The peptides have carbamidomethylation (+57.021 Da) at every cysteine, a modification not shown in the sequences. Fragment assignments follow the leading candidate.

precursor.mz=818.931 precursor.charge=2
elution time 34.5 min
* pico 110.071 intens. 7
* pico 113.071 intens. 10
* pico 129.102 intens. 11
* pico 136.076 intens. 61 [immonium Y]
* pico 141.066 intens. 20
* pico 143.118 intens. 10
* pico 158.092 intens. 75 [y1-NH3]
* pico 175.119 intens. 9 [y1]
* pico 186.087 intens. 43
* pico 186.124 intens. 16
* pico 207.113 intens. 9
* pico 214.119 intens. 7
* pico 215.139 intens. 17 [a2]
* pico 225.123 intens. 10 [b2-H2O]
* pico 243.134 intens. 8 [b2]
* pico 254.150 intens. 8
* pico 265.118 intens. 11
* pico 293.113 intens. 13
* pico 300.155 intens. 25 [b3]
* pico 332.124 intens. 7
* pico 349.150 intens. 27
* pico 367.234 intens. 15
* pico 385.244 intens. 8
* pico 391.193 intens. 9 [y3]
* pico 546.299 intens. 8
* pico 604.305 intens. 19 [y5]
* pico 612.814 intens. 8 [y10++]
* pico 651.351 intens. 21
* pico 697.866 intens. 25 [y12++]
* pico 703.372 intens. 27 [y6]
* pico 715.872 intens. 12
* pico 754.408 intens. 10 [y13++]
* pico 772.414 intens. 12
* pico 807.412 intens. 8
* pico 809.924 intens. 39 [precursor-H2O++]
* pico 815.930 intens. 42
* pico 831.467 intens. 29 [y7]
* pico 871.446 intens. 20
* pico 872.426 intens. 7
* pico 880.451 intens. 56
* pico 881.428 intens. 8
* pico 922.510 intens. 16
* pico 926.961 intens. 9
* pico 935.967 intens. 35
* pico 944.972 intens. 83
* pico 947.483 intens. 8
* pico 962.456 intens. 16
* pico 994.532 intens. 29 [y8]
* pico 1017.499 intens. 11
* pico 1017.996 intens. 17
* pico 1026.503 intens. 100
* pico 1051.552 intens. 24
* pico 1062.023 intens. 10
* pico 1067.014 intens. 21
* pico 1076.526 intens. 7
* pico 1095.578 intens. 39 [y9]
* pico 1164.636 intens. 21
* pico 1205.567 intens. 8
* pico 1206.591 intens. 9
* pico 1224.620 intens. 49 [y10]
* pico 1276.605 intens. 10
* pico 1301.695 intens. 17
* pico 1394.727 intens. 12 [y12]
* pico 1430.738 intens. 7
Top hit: ELGIETYKVNVSER
Confidence in the match: 99%
Runners-up: none found
Calculated mass: 1635.8468 Da
Bond coverage: 11 of 13
Protein: Amine oxidase [flavin-containing] A (MAOA, P21397)

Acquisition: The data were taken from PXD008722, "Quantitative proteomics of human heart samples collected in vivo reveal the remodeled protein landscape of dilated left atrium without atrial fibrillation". Organism of origin: Homo sapiens. Sample details: material: right atrium biopsy; clinical group: mitral valve regurgitation; fraction: 9. Enzyme: trypsin. The peptide ions were fragmented by HCD; the mass spectrometer was Q Exactive.